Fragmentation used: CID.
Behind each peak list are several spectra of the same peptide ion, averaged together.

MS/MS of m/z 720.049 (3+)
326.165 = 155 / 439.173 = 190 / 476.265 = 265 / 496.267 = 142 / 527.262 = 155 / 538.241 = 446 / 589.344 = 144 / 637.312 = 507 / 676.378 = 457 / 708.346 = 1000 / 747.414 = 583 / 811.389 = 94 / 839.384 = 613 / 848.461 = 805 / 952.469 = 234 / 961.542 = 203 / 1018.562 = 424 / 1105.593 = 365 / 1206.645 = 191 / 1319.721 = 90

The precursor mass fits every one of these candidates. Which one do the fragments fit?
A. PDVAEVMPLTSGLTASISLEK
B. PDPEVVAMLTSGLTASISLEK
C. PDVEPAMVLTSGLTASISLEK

Option B: PDPEVVAMLTSGLTASISLEK. Totals of matched b and y ions: 12 for A, 16 for B and 13 for C.

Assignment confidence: confident
Peak identities: 476.265: y(4) | 589.344: y(5) | 676.378: y(6) | 747.414: y(7) | 848.461: y(8) | 961.542: y(9) | 1018.562: y(10) | 1105.593: y(11) | 1206.645: y(12) | 1319.721: y(13) | 439.173: b(4) | 538.241: b(5) | 637.312: b(6) | 708.346: b(7) | 839.384: b(8) | 952.469: b(9) | 811.389: a(8) | 326.165: int PEV | 496.267: int PEVVA